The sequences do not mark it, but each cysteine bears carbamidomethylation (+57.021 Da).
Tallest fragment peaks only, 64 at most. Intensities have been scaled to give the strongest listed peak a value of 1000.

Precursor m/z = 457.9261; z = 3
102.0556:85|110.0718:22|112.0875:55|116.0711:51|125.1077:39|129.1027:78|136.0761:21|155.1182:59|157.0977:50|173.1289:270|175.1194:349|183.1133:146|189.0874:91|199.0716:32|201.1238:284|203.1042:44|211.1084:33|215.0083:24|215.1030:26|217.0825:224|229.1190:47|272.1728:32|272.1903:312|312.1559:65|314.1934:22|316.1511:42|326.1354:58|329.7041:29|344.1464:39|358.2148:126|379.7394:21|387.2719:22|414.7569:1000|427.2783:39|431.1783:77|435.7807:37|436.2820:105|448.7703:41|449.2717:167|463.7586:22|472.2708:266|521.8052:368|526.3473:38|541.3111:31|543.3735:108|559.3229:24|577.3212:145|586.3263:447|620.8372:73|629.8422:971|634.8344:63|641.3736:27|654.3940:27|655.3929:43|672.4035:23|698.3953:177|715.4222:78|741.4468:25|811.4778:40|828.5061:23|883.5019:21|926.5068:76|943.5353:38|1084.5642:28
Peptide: LSEVDIGDVLRR (99%)
Modified residues: none
Formula: C58H102N18O20
Theoretical neutral mass: 1370.7518 Da
Error: +3.4 ppm
Share of listed intensity explained: 85%
Backbone bonds with an ion: 9 of 11
Taxon: Candidatus Nitrospira
Observed mass: 1370.756 Da
Assigned peaks: y7++ (414.7569); y11++ (629.8422); y10++ (586.3263); y9++ (521.8052); y1+ (175.1194); y4++ (272.1903); b2+ (201.1238); a2+ (173.1289); y8++ (472.2708); int. SE (217.0825); y6-NH3+ (698.3953); b2-H2O+ (183.1133); y10-H2O++ (577.3212); y6++ (358.2148); y4+ (543.3735); int. SE-CO (189.0874); imm. E (102.0556); y6+ (715.4222); int. SEVD (431.1783); y8-NH3+ (926.5068); y11-H2O++ (620.8372); b3-H2O+ (312.1559); int. EVD-H2O (326.1354); imm. R-NH3 (112.0875); int. EV (229.1190); int. SEV (316.1511); y7-NH3+ (811.4778); y3-NH3+ (427.2783); int. EVD (344.1464); y4-NH3+ (526.3473); y8+ (943.5353); int. EV-H2O (211.1084); int. SE-H2O (199.0716); y5++ (329.7041); y5-NH3+ (641.3736); int. VD (215.1030); y7+ (828.5061); y2-NH3+ (314.1934); y8-NH3++ (463.7586)

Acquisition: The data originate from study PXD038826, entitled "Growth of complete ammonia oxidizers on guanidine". The analysed material came from Candidatus Nitrospira inopinata. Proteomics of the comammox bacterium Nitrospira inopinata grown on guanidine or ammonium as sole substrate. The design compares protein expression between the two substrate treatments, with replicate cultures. Proteins were proteolysed with trypsin. Mass spectrometer Q Exactive HF, fragmentation HCD.